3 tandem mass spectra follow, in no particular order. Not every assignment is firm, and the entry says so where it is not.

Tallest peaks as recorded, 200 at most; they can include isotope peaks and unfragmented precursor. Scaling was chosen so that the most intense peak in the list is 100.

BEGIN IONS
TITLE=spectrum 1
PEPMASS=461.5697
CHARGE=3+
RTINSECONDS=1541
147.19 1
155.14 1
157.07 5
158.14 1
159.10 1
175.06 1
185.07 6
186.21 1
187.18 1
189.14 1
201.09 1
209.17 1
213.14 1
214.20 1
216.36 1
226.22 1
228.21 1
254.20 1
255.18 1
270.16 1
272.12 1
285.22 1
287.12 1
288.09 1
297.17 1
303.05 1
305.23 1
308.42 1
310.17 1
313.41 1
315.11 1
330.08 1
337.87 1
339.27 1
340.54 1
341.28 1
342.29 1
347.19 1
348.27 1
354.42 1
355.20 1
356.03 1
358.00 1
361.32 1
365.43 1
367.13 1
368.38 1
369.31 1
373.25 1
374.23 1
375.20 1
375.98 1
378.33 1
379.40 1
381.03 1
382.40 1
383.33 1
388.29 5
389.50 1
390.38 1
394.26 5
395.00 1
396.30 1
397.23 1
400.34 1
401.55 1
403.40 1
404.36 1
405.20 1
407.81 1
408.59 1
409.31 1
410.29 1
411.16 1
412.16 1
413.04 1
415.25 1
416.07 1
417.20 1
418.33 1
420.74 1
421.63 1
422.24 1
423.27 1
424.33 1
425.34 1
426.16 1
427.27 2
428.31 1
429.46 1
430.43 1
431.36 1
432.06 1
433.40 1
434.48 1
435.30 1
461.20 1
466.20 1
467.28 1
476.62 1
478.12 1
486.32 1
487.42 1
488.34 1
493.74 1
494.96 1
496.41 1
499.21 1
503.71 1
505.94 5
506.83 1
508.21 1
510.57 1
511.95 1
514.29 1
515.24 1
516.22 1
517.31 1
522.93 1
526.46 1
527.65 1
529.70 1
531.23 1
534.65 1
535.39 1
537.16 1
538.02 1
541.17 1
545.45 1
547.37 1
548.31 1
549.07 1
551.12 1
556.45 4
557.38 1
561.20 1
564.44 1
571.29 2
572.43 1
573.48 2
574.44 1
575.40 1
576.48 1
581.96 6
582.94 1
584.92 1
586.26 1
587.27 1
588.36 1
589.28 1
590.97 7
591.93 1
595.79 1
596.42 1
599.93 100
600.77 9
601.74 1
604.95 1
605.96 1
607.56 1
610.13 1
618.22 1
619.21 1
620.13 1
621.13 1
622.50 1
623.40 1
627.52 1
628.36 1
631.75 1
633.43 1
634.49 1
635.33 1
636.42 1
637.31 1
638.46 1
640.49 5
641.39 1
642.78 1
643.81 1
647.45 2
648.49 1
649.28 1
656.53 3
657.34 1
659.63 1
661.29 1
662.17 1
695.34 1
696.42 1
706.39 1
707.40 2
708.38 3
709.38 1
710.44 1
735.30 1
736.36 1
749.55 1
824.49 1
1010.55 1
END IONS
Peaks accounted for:
- 505.94: y8++
- 556.45: b9++
- 157.07: y1-H2O+
Peptide: RTDWTGKEHPR, highly likely, 90%

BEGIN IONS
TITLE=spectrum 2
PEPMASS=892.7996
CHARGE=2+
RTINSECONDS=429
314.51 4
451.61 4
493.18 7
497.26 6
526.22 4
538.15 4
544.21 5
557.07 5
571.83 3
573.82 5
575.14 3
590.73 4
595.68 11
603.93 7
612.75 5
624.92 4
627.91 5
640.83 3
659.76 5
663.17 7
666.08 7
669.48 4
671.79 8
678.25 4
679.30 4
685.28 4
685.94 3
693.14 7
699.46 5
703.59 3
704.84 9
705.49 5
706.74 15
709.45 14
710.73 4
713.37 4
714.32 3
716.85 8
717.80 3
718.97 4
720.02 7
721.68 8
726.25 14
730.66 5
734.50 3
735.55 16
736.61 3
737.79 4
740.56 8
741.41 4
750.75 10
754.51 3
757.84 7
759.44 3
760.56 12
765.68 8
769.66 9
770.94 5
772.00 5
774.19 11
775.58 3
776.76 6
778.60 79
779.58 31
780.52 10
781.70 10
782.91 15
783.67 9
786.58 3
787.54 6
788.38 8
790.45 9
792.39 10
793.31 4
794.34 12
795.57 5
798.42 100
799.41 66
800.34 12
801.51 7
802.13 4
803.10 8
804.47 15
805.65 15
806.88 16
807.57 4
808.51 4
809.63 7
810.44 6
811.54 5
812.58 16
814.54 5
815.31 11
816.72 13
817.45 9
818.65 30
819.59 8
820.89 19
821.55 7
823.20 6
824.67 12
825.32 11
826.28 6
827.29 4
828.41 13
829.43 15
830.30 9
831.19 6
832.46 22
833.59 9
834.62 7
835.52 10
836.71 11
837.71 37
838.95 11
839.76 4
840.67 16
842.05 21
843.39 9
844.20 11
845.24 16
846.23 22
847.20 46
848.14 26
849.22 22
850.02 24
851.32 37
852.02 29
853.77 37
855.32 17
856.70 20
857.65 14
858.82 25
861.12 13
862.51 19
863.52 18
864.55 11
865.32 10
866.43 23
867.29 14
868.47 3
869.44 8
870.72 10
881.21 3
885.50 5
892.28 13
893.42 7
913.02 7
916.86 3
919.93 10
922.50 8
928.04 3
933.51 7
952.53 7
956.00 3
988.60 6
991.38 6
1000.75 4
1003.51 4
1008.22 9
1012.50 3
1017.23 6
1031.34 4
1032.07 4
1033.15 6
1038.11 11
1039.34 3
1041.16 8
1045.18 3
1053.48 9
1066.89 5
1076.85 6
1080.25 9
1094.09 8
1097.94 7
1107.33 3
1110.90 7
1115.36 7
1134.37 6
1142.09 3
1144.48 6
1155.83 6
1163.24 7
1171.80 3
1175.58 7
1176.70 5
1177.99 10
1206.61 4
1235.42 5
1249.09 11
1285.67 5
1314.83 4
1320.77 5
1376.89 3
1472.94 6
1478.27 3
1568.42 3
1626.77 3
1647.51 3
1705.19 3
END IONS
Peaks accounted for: nothing assigned
Peptide: not identified

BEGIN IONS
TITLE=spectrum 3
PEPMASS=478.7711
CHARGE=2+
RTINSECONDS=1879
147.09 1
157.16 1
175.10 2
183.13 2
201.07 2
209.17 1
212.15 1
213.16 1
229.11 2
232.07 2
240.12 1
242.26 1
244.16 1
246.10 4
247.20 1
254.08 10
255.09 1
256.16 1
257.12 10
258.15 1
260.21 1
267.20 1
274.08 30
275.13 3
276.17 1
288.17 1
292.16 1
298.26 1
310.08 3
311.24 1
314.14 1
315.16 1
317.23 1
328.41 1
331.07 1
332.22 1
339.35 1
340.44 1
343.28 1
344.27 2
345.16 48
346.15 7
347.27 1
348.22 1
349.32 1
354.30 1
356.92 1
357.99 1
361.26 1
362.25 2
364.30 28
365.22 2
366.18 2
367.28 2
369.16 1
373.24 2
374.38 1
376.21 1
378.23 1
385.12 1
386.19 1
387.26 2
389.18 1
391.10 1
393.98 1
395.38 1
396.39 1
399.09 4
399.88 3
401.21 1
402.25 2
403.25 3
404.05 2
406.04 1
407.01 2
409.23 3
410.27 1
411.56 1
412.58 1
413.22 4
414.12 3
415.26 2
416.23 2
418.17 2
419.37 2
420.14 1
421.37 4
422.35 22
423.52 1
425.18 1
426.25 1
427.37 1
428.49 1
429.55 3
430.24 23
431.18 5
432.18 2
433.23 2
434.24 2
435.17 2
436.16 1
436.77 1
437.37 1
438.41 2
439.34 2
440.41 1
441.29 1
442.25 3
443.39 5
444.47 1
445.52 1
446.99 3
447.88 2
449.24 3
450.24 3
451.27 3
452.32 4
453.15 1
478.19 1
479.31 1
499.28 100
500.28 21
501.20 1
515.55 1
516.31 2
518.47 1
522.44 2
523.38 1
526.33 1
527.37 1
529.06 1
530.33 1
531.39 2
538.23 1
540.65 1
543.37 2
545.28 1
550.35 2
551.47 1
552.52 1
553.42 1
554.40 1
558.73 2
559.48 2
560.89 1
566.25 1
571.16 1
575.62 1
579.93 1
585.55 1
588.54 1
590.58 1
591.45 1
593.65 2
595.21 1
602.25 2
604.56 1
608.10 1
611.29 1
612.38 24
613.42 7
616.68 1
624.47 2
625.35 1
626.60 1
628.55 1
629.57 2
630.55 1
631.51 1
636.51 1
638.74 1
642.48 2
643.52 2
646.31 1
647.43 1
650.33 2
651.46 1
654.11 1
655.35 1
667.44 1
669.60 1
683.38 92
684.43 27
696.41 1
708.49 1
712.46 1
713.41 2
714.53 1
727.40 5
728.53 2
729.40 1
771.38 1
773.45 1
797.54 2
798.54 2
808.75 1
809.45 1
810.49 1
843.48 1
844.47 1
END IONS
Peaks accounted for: nothing assigned
Peptide: unknown

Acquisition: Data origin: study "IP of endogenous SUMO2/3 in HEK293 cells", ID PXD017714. Species: Homo sapiens. The sample: strain: HEK293 Flp-In T-REx; material: cells; genotype: tetracycline-inducible BirA*-glucocorticoid receptor (wild type GR); extract: normal mouse IgG immunoprecipitation (control). The peptides result from digestion with trypsin. Acquisition: CID on LTQ Orbitrap Elite. The fragment scans are low resolution (about ±0.5 m/z).